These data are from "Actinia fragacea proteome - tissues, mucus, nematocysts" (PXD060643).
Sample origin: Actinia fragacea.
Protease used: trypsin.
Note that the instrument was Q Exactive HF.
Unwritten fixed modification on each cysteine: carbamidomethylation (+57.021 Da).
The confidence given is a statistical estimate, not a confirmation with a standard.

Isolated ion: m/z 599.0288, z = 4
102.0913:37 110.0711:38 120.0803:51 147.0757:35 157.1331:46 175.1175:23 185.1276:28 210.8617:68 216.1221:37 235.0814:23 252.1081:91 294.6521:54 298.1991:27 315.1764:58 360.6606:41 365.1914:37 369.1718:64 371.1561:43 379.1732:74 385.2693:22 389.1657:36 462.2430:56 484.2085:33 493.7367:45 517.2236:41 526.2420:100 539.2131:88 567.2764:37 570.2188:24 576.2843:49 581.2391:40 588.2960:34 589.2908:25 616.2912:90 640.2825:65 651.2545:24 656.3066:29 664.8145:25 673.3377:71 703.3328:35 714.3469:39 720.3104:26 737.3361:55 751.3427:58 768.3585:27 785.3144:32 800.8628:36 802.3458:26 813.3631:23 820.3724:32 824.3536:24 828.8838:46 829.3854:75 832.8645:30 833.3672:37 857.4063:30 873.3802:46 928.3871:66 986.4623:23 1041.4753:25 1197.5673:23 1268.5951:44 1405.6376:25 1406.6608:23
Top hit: NHHAGVICERPGVNDPNFGM(+15.99)R - 99%
Modified residues: oxidation on M20 | Chemical formula: C99H153N35O31S2 | Precursor error: -2.2 ppm | Intensity explained: 57% | Bond coverage: 12 of 20 | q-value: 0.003 | Neutral mass: 2392.086 Da
Assigned peaks:
H immonium 110.0711
F immonium 120.0803
y1+ 175.1175
b2-NH3+ 235.0814
b2+ 252.1081
y3-CH4SO+ 315.1764
y6-NH3++ 360.6606
b7++ 365.1914
y6++ 369.1718
b3-H2O+ 371.1561
y3+ 379.1732
b3+ 389.1657
y4-CH4SO+ 462.2430
b5+ 517.2236
y4+ 526.2420
y5-CH4SO+ 576.2843
a6+ 588.2960
b6+ 616.2912
y5+ 640.2825
b12-NH3++ 656.3066
b12++ 664.8145
y6-CH4SO+ 673.3377
b13++ 714.3469
y6-NH3+ 720.3104
y6+ 737.3361
y14-CH4SO++ 800.8628
b15-NH3++ 820.3724
y14-NH3++ 824.3536
b15++ 828.8838
b15++ isotope 829.3854
y14++ 832.8645
y14++ isotope 833.3672